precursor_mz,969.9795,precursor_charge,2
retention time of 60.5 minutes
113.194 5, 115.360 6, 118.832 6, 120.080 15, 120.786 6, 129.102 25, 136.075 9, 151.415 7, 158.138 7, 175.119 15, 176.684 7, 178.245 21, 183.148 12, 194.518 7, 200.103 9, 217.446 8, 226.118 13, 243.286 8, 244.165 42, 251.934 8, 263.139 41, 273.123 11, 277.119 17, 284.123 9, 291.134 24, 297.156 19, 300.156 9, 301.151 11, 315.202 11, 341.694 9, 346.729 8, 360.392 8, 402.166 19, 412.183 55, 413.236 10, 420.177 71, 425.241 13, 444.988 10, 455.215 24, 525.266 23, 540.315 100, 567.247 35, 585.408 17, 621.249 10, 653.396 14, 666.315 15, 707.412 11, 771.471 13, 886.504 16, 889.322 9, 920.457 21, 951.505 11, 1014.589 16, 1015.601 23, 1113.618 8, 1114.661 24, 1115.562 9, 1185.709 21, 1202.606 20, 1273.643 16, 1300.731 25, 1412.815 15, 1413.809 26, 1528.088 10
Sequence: (ac)-TFEFVASFEGEIPGAAPK
Posterior probability: 85%
Alternative assignments: something unlisted (prob. 15%)
PTMs: acetylation on the N-terminus; Monoisotopic mass: 1937.9411 Da; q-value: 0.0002; Precursor neutral mass: 1937.944 Da
Interpreted peaks: [(120.080, "F immonium"), (129.102, "y1-H2O"), (200.103, "int GAA"), (226.118, "int PGA"), (244.165, "y2"), (263.139, "a2"), (273.123, "b2-H2O"), (291.134, "b2"), (297.156, "int PGAA"), (300.156, "int GEI"), (315.202, "y3"), (402.166, "b3-H2O"), (420.177, "b3"), (540.315, "y6"), (567.247, "b4"), (653.396, "y7"), (666.315, "b5"), (1202.606, "y12"), (1273.643, "y13")]

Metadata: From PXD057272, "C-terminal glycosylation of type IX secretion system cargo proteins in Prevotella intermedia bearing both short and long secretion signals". Species sampled: Prevotella intermedia ATCC 25611 = DSM 20706. The sample: strain: ATCC 25611; medium: brain-heart infusion and tryptic soy broth with hemin, vitamin K and cysteine; time: 24 h growth. Digestion enzyme: trypsin. MS used: Orbitrap Fusion Lumos.